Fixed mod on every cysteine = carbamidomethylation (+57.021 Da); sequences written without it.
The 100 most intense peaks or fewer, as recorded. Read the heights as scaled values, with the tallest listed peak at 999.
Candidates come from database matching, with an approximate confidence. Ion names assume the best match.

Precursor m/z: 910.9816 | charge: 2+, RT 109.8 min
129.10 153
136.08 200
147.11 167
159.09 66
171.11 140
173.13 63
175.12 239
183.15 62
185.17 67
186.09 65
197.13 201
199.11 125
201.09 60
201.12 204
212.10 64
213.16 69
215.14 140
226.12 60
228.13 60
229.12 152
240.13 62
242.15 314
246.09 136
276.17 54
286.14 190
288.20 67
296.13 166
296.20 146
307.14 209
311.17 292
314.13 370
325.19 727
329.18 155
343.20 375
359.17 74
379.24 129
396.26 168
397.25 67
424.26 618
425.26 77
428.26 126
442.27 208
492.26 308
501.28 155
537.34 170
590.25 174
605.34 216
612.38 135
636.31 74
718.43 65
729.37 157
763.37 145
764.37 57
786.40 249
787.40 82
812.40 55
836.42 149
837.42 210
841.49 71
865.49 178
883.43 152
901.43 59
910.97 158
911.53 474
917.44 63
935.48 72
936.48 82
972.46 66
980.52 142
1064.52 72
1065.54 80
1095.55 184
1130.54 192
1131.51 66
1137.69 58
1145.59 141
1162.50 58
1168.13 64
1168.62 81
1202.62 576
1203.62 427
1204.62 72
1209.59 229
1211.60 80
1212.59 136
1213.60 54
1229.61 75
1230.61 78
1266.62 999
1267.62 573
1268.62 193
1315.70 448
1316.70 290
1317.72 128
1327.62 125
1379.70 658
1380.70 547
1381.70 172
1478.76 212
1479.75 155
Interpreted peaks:
175.12: y1 +R
288.20: y2 +L
492.26: y4 +GM(ox)
605.34: y5 +L
718.43: y6 +L
865.49: y7 +F
980.52: y8 +D
1095.55: y9 +D
1209.59: y10 +N
1266.62: y11 +G
1379.70: y12 +L
1478.76: y13 +V
242.15: b3 +GAL
343.20: b4 +T
442.27: b5 +V
612.38: b7 +LG
428.26: y4-CH4SO
1145.59: y10-CH4SO
1202.62: y11-CH4SO
1315.70: y12-CH4SO
325.19: b4-H2O
424.26: b5-H2O
537.34: b6-H2O
425.26: b5-H2O M+1
1203.62: y11-CH4SO M+1
1204.62: y11-CH4SO M+2
1267.62: y11 M+1
1268.62: y11 M+2
1316.70: y12-CH4SO M+1
1317.72: y12-CH4SO M+2
1380.70: y12 M+1
1381.70: y12 M+2
1479.75: y13 M+1
Interpretation: GALTVLGNDDFLLGM(ox)LR
Probability correct: 99%
Modifications: oxidation on M15
Formula: C80H133N21O25S
Calculated monoisotopic mass: 1819.9502 Da
Bond coverage: 13 of 16
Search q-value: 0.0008
Neutral mass: 1819.949 Da

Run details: Source organism: Methylocystis hydrogenophila. Experimental condition: strain: SC2; material: cells. The peptides come from proteins digested with trypsin. The spectra were recorded on Q Exactive.